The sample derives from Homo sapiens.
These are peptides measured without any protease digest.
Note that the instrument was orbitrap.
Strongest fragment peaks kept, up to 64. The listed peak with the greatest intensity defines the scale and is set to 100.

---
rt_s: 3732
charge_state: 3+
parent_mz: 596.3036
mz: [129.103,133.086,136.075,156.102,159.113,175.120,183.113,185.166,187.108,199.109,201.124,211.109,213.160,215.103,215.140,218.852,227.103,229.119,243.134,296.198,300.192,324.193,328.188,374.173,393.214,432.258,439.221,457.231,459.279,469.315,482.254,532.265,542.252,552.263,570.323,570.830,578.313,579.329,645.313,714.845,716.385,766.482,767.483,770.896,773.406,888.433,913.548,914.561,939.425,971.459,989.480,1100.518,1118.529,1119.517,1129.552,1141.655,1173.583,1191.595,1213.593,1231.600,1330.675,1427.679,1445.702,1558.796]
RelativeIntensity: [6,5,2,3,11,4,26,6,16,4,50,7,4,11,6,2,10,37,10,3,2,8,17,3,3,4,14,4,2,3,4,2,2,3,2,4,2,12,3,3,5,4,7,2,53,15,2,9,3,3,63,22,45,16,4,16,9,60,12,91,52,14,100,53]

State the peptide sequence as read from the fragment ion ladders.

Precursor record: m/z 596.3036 | charge 3+ | neutral mass 1785.889 Da.

From the C-terminus, the y series, with water plus one proton (19.018) as its origin:
y? 432.258: +413.240 = residues left unassigned
y? 579.329: +147.071 = F
y? 716.385: +137.056 = H
y? 773.406: +57.021 = G
y? 888.433: +115.027 = D
y? 989.480: +101.047 = T
y? 1118.529: +129.049 = E
y? 1231.600: +113.071 = L/I
y? 1330.675: +99.075 = V
y? 1445.702: +115.027 = D
y? 1558.796: +113.094 = L/I
From the last y ion to the whole peptide (MH+): 228.10 = a gap consistent with D + L/I, or E + V, or M + P, or N + N

b fragments, read from the N-terminus, starting with one proton (1.007):
b2 229.119: +228.112 = a gap consistent with D + L/I, or E + V, or M + P
b4 457.231: +228.112 = a gap consistent with D + L/I, or E + V, or M + P

Combined: <gap 228.112>LDVLETDGHF<gap 413.240>. These steps give only the mass of each gap. I and L are not distinguished.

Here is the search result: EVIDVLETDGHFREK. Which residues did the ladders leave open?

The gap of 228.112 is EV, calculated 228.111.
The gap of 413.240 is REK, calculated 413.239.
Its calculated mass is 1785.890 Da, and the precursor gives 1785.889.

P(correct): 0.99
Peak annotations: y1-H2O 129.103, VI-CO internal 185.166, DV-CO internal 187.108, a2 201.124, b2-H2O 211.109, VI internal 213.160, DV internal 215.103, LE-CO internal 215.140, b2 229.119, LE internal 243.134, b3-H2O 324.193, VID internal 328.188, y3 432.258, b4-H2O 439.221, b4 457.231, y4 579.329, y12-NH3^2+ 714.845, y5 716.385, y13-H2O^2+ 770.896, y6 773.406, y7 888.433, y8 989.480, y9-H2O 1100.518, y9 1118.529, y10-H2O 1213.593, y10 1231.600, y11 1330.675, y12-H2O 1427.679, y12 1445.702, y13 1558.796